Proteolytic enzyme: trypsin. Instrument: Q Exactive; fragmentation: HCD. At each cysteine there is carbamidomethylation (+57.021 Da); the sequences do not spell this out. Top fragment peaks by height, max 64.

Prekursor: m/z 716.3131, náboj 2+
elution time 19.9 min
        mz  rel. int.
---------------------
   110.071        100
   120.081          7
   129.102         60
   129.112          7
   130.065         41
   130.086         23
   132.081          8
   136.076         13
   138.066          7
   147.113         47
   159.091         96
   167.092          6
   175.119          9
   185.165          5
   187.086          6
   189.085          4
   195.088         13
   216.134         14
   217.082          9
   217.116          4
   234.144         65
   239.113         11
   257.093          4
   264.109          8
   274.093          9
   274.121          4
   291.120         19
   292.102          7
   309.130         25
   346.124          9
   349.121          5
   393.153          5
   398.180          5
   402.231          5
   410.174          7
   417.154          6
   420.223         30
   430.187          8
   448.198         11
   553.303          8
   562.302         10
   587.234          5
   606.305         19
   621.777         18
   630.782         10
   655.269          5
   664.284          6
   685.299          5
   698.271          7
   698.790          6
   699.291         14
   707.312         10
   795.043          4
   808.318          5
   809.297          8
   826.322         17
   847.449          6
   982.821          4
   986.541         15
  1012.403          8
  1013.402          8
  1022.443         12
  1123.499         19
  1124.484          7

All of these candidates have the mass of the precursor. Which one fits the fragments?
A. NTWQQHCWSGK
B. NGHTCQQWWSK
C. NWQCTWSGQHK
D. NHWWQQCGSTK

B, that is, NGHTCQQWWSK.

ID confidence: 99%
Interpreted peaks: imm. H = 110.071, imm. W = 159.091, y2 = 234.144, y1-H2O = 129.102, y1 = 147.113, y3 = 420.223, b3 = 309.130, y1-NH3 = 130.086, y4 = 606.305, y8 = 1123.499, b3-H2O = 291.120, y9-H2O²⁺ = 621.777, b7 = 826.322, y2-H2O = 216.134, GH internal = 195.088, y7 = 1022.443, HT internal = 239.113, prec-H2O²⁺ = 707.312, y9²⁺ = 630.782, b7-NH3 = 809.297, b8 iso1 = 1013.402, b8 = 1012.403, b3-NH3 = 292.102, b4 = 410.174, b6 = 698.271, CQQ internal = 417.154, GH-CO internal = 167.092, b4-NH3 = 393.153, b7-H2O = 808.318, y2-NH3 = 217.116